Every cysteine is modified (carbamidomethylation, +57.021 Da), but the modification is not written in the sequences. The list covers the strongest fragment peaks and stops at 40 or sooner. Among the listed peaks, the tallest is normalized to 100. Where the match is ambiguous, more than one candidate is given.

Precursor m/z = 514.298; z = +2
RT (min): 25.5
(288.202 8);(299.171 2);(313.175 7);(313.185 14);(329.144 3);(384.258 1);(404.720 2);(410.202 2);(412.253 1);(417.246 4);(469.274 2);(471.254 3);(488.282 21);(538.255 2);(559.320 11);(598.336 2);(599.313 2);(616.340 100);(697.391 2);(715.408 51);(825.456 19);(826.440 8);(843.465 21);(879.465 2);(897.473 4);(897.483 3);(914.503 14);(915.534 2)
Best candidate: IAQVGAAELR, 0.99
Backbone bonds with an ion: 8 of 9
Protein match: TonB-dependent receptor (CCNA_02910, A0A0H3CBS1)
Protein positions: 59-68
Taxon: Caulobacter vibrioides
Stretches of unproven order: L9-R10
Identified fragments:
y2 288.202
internal AQV 299.171
b3 313.185
internal GAAE 329.144
a4 384.258
b4 412.253
y3 417.246
b5 469.274
y4-NH3 471.254
y4 488.282
y5 559.320
y6-NH3 599.313
y6 616.340
y7-H2O 697.391
y7 715.408
y8-H2O 825.456
y8-NH3 826.440
y8 843.465
y9-NH3 897.483
y9 914.503

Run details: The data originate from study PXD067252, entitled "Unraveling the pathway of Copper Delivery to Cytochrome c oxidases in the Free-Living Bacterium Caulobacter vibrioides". The sample was obtained from Caulobacter vibrioides NA1000. Recorded for this sample: strain: NA1000; material: whole cells. The proteins were cleaved with trypsin. MS used: timsTOF Pro.